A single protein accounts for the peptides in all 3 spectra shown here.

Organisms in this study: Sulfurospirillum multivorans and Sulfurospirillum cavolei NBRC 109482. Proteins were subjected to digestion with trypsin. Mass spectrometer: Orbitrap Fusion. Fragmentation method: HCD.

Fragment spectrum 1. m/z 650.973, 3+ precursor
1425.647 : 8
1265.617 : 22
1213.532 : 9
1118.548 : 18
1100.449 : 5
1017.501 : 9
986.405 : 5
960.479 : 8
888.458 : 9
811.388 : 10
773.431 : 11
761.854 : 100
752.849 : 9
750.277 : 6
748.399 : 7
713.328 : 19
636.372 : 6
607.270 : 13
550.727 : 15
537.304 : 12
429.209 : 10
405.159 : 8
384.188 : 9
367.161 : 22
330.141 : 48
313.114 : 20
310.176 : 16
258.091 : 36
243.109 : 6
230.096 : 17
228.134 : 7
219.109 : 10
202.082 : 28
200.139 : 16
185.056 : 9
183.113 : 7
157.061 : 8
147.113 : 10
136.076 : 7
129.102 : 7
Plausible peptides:
#1 SNQVPC(+57.02)FTEDHVNLYK [0.99]
Interpreted peaks:
147.113: y1
310.176: y2
537.304: y4
636.372: y5
773.431: y6
888.458: y7
1017.501: y8
1118.548: y9
1265.617: y10
1425.647: y11
713.328: y11++
761.854: y12++
811.388: y13++
202.082: b2
330.141: b3
429.209: b4
129.102: y1-H2O
752.849: y12-H2O++
185.056: b2-NH3
313.114: b3-NH3
200.139: internal-QV-CO
228.134: internal-QV
230.096: internal-PC(+57.02)-CO
243.109: internal-NQ
258.091: internal-PC(+57.02)
405.159: internal-PC(+57.02)F
750.277: internal-PC(+57.02)FTED
136.076: imm Y

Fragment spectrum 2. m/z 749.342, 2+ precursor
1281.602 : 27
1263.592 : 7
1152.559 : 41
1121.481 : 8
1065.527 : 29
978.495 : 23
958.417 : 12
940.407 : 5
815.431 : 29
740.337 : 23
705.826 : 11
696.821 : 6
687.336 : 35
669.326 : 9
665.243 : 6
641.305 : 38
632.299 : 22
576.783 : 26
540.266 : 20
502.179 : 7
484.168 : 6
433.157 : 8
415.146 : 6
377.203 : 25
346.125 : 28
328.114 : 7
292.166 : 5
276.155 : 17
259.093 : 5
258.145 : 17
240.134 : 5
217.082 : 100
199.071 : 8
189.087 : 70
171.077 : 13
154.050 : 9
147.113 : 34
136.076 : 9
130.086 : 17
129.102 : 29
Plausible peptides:
#1 SEESSYKFYTEK [0.99]
Interpreted peaks:
147.113: y1
276.155: y2
377.203: y3
540.266: y4
687.336: y5
815.431: y6
978.495: y7
1065.527: y8
1152.559: y9
576.783: y9++
1281.602: y10
641.305: y10++
705.826: y11++
217.082: b2
346.125: b3
433.157: b4
958.417: b8
1121.481: b9
129.102: y1-H2O
130.086: y1-NH3
258.145: y2-H2O
669.326: y5-H2O
1263.592: y10-H2O
632.299: y10-H2O++
696.821: y11-H2O++
199.071: b2-H2O
328.114: b3-H2O
415.146: b4-H2O
502.179: b5-H2O
665.243: b6-H2O
940.407: b8-H2O
189.087: a2
740.337: p-H2O++
259.093: internal-EE
292.166: internal-YK
136.076: imm Y

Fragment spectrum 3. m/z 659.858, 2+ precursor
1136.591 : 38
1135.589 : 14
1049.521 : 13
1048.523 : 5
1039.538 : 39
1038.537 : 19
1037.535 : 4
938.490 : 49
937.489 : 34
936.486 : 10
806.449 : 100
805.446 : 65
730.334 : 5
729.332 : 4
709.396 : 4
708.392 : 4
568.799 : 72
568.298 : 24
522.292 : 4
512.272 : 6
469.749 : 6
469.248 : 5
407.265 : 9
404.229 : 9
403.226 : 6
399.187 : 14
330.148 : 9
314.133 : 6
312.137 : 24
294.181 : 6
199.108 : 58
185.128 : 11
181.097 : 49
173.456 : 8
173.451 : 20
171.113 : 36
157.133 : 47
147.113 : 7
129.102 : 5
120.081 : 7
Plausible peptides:
#1 AIPTMPSVDLFK [0.99]
Interpreted peaks:
147.113: y1
294.181: y2
407.265: y3
522.292: y4
708.392: y6
805.446: y7
403.226: y7++
936.486: y8
1037.535: y9
185.128: b2
129.102: y1-H2O
157.133: a2
312.137: internal-PTM-H2O
330.148: internal-PTM
399.187: internal-PSVD
512.272: internal-PSVDL
120.081: imm F

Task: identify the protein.
Ferritin-like protein (SMUL_1029, A0AA86DZ25, Sulfurospirillum multivorans).

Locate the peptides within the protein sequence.
AIPTMPSVDLFK (56-67), SNQVPCFTEDHVNLYK (79-94), SEESSYKFYTEK (99-110).

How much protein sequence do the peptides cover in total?
They cover 40 of 170 residues (24%).